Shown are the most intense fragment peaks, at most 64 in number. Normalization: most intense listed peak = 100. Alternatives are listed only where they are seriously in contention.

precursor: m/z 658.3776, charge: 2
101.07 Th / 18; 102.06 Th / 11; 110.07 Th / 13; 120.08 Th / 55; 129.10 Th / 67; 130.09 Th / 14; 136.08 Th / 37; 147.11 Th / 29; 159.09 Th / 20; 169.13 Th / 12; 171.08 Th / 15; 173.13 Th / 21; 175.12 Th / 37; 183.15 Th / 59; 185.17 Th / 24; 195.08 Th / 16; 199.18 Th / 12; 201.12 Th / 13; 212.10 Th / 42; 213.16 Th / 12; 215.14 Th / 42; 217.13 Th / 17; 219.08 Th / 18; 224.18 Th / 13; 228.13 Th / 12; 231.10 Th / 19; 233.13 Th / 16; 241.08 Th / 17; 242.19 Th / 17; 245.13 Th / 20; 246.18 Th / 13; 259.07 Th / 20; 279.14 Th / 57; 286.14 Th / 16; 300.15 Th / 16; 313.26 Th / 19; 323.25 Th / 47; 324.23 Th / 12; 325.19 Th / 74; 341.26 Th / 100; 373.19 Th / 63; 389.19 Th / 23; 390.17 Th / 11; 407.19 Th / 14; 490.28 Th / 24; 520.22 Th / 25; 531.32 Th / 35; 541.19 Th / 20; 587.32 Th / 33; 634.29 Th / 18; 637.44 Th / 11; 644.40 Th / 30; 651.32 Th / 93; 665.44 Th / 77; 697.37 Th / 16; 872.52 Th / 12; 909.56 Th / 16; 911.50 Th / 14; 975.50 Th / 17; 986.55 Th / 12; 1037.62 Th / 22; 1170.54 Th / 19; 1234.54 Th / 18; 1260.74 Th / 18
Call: KLVPNIPFQM(ox)L
Assignment confidence: 99%
Competing matches: n/a
Modified residues: oxidation on M10 | Theoretical neutral mass: 1314.7370 Da | Share of listed intensity explained: 52% | Backbone bonds with an ion: 5 of 10 | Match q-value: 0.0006 | Organism: Sordaria macrospora | Precursor neutral mass: 1314.741 Da
Ions assigned:
  101.07 Imm-Q
  120.08 Imm-F
  215.14 y2-CH4SO
  224.18 b2-H2O
  242.19 b2
  279.14 y2
  313.26 a3
  323.25 b3-H2O
  324.23 b3-NH3
  325.19 internal PNI
  341.26 b3
  373.19 internal PFQ
  389.19 y3-H2O
  390.17 y3-NH3
  520.22 internal PFQM(ox)
  587.32 y5-CH4SO
  634.29 y5-NH3
  637.44 a6
  651.32 y5
  665.44 b6
  697.37 internal PNIPFQ
  909.56 b8
  911.50 y8-CH4SO
  975.50 y8
  1037.62 b9

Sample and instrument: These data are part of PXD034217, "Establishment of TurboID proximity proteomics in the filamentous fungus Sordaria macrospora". Organism(s): Sordaria macrospora. Recorded for this sample: material: mycelium; medium: Sordaria Westergaard's medium with 50 nM biotin and 40 mg/L arginine; time: 4 days growth; treatment: biotin boost 10 µM, 30 min; extract: biotin affinity purification (Strep-Tactin). The proteins had been digested by trypsin. Spectrometer: Q Exactive HF. Where isotope peaks gave a fragment's charge, it was converted to its singly charged m/z.